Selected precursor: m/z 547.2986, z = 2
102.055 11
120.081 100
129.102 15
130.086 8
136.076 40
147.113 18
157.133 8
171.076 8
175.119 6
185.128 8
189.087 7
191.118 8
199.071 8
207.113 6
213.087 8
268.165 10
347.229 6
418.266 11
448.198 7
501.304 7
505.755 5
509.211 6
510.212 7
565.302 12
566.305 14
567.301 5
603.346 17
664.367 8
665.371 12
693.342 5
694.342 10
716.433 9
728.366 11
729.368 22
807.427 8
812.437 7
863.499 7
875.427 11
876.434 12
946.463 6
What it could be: {"ETFLSQLQK": "99%"}
Monoisotopic mass: 1092.5815 Da
Mass error: +1.0 ppm
Explained intensity: 39%
Cleavages seen: 4 of 8
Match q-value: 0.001
Neutral mass: 1092.583 Da
Residues the ladder does not order: E1-T2, S5-Q8
Peak annotations:
- 102.055: a1
- 120.081: immonium F
- 129.102: y1-H2O
- 130.086: y1-NH3
- 147.113: y1
- 213.087: b2-H2O
- 603.346: y5
- 716.433: y6
- 863.499: y7
Apparently also in the isolation window: ESFYM[+15.9949]ASLK, 2+, precursor 546.26. Ions: y3 347.229, y4 418.266, y5 565.302, y6 728.366, y7 875.427

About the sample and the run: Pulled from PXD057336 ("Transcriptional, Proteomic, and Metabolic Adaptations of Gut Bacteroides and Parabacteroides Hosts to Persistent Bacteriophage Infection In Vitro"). The protease used was trypsin. Instrument used: Orbitrap Exploris 480. Fragmentation used: HCD.